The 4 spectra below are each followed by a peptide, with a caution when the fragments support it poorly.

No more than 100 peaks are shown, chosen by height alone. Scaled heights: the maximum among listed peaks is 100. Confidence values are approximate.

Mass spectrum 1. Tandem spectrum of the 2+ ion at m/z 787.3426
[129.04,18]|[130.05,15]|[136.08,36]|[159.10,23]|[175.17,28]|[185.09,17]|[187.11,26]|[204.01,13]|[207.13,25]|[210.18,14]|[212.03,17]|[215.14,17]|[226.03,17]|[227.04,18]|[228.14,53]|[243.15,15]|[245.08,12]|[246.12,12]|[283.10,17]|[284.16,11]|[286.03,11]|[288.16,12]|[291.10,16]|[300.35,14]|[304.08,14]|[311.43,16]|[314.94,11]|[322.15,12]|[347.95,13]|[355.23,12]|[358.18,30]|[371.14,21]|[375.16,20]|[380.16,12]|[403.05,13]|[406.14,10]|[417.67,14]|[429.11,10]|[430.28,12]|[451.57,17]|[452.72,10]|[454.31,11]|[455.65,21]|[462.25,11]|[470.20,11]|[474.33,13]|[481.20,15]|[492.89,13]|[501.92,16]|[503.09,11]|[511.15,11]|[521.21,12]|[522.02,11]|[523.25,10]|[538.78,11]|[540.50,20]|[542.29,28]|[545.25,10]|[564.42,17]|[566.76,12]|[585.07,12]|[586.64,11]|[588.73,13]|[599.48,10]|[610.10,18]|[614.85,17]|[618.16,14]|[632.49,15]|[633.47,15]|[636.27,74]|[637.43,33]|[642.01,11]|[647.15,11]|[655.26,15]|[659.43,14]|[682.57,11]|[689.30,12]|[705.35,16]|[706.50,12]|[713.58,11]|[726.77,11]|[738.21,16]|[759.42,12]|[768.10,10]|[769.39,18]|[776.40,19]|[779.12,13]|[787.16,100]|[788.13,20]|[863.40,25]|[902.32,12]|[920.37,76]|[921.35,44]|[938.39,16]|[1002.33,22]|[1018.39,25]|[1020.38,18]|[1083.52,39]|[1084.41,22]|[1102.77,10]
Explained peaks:
y1 +R 175.17
y2 +L 288.16
y5 +PNH 636.27
y9 1018.39
b2 +AS 159.10
b3 +S 246.12
b9 938.39
y6-H3PO4 705.35
y7-H3PO4 776.40
y8-H3PO4 863.40
y10-H3PO4 1083.52
y10-H3PO4++ 542.29
b3-H2O 228.14
b4-H2O 375.16
y9-H3PO4 or b9-H2O 920.37
Imm-Y 136.08
y5 isotope 637.43
y10-H3PO4 isotope 1084.41
Candidate: ASSFYGSAS[+79.9663]PNHLR (98%)
Measured neutral mass: 1572.671 Da

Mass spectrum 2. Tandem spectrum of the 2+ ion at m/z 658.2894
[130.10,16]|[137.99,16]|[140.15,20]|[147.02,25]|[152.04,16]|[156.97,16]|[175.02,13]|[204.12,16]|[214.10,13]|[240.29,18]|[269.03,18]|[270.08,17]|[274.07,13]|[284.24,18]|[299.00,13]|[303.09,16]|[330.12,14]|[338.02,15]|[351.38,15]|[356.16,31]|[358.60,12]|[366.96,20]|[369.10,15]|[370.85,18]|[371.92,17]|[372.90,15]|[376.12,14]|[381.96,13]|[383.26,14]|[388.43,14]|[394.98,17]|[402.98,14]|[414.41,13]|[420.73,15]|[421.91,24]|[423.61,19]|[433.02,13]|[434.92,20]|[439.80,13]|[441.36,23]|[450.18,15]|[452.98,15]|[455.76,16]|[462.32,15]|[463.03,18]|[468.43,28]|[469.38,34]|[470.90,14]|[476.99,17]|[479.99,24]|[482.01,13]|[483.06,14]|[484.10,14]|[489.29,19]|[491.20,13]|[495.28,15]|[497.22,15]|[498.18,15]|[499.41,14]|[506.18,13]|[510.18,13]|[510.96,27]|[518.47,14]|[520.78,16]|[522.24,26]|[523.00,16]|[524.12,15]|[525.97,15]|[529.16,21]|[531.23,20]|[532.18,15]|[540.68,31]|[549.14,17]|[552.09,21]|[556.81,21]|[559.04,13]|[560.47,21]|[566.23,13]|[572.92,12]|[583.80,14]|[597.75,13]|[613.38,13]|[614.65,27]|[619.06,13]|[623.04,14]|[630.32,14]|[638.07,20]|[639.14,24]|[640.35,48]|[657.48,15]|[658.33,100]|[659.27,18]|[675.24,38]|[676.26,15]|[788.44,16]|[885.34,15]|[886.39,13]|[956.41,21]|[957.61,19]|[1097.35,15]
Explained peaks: none made
Candidate: no confident match
Measured neutral mass: 1314.564 Da

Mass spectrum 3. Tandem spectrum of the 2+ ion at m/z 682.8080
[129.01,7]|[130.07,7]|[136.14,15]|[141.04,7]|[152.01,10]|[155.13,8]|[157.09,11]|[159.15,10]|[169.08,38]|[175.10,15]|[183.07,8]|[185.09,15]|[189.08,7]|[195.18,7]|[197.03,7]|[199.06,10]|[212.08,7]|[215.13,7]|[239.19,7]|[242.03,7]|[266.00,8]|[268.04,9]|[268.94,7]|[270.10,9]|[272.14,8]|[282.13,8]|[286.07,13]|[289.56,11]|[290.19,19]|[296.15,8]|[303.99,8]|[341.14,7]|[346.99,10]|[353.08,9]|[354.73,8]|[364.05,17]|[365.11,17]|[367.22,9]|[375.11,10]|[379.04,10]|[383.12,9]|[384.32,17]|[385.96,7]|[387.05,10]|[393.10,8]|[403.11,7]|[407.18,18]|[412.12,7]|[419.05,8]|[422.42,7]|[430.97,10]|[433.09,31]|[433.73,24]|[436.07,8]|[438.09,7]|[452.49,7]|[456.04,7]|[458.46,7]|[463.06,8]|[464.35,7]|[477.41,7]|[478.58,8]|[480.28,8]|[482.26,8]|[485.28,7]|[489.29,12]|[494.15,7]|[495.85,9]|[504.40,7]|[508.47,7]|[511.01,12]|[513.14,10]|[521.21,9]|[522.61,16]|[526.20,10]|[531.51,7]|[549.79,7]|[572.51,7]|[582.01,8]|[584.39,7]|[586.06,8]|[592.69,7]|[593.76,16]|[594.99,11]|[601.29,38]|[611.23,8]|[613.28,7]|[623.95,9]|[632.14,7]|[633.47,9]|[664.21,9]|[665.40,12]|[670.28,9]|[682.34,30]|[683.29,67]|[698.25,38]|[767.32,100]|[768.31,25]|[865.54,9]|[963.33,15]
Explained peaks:
y1 +R 175.10
y2 +D 290.19
y3 +L 403.11
y4 +T 504.40
y5 +P 601.29
y7 +PS[+79.9663] 865.54
y7++ 433.09
b3 +ESS 303.99
y1-H2O 157.09
y2-H2O 272.14
y6-H3PO4 670.28
y7-H3PO4 767.32
b2-H2O 199.06
b3-H2O 286.07
b4-H2O 383.12
a2 189.08
b5-H2O or y9-H3PO4++ 482.26
Candidate: ESSPVPS[+79.9663]PTLDR (98%)
Measured neutral mass: 1363.601 Da

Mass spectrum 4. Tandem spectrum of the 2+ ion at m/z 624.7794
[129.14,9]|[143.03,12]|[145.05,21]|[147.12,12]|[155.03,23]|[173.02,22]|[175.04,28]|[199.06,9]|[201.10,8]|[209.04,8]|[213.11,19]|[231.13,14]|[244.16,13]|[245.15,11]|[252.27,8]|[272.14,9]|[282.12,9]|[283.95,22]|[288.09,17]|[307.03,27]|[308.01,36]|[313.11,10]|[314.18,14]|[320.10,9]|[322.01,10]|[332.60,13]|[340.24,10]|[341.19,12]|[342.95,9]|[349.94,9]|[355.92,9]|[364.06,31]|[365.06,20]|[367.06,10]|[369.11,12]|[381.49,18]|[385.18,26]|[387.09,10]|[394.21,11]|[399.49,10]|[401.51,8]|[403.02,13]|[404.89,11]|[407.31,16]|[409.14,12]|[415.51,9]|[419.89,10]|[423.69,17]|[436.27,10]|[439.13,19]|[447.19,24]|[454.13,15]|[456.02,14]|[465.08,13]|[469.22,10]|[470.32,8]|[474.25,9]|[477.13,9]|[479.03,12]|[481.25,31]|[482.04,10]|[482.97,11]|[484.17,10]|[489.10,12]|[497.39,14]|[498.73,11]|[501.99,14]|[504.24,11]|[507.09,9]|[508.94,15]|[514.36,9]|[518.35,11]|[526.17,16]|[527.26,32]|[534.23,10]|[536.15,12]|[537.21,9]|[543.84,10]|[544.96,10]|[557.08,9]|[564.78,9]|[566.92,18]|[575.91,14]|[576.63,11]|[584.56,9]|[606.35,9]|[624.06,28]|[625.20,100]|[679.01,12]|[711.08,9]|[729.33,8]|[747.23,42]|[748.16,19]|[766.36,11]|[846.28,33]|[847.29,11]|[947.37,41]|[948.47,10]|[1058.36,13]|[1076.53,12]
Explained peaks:
y1 +R 175.04
y2 +I 288.09
y4 +SE 504.24
y5 +Y[+79.9663] 747.23
y6 +V 846.28
y6++ 423.69
y7 +T 947.37
y8 +E 1076.53
b2 +AT 173.02
b4 +ET 403.02
b2-H2O 155.03
a2 145.05
y5 isotope 748.16
y6 isotope 847.29
y7 isotope 948.47
Candidate: ATETVY[+79.9663]SEIR (95%)
Measured neutral mass: 1247.544 Da

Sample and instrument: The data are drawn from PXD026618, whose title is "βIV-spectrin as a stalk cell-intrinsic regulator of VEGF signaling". The biological material was derived from Mus musculus. Run on Orbitrap Fusion Lumos. Expect fragment mass errors of up to 0.5 m/z.